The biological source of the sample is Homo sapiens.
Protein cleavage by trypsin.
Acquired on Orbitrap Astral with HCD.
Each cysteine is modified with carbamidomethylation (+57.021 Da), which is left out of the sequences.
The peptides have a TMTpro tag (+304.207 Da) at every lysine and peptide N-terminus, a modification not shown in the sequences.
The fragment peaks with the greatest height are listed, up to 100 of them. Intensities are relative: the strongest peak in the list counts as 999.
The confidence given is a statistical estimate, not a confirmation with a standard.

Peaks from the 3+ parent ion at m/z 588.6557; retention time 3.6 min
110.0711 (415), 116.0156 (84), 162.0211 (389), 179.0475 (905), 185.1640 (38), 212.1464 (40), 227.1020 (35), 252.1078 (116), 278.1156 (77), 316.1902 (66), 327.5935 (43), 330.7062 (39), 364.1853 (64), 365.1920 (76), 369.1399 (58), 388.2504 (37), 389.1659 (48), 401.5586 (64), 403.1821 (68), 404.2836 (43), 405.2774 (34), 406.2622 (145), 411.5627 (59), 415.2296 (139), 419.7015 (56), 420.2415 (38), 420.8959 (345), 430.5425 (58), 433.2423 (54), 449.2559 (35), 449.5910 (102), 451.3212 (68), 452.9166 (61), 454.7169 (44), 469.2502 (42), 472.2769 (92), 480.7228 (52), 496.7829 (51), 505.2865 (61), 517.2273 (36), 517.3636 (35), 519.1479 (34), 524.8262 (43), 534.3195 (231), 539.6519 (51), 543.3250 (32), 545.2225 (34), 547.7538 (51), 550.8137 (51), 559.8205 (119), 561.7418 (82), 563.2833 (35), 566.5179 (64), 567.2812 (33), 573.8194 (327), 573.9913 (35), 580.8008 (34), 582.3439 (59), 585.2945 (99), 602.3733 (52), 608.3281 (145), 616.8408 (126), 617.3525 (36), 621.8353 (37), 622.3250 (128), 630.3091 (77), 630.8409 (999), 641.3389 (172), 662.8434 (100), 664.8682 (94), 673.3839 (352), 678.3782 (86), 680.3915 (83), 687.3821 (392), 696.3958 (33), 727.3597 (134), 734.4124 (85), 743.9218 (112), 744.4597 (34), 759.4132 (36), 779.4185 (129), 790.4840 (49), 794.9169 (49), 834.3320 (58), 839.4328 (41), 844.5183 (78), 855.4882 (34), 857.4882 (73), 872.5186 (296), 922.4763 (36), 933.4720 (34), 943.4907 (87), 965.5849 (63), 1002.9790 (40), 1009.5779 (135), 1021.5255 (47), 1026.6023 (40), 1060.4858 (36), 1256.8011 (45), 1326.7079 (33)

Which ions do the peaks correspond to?
110.07: immonium H, 179.05: y1+, 252.11: int(HN), 278.12: y2+, 365.19: int(HNL), 389.17: int(HHN), 403.18: int(QHH), 406.26: b1+, 496.78: b6-NH3++, 505.29: b6++, 517.23: int(QHHN), 534.32: b2+, 573.82: b7++, 621.84: b8-H2O++, 622.33: b8-NH3++, 630.84: b8++, 678.38: b9-H2O++, 687.38: b9++, 727.36: int(PLQHHN), 743.92: b10++, 744.46: b4+, 844.52: a5+, 855.49: b5-NH3+, 872.52: b5+, 1009.58: b6+

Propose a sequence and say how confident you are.
1. TQPLQHHNLLVC, probability 99%

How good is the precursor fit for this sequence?
With a calculated m/z of 588.6564, the error comes to -1.2 ppm.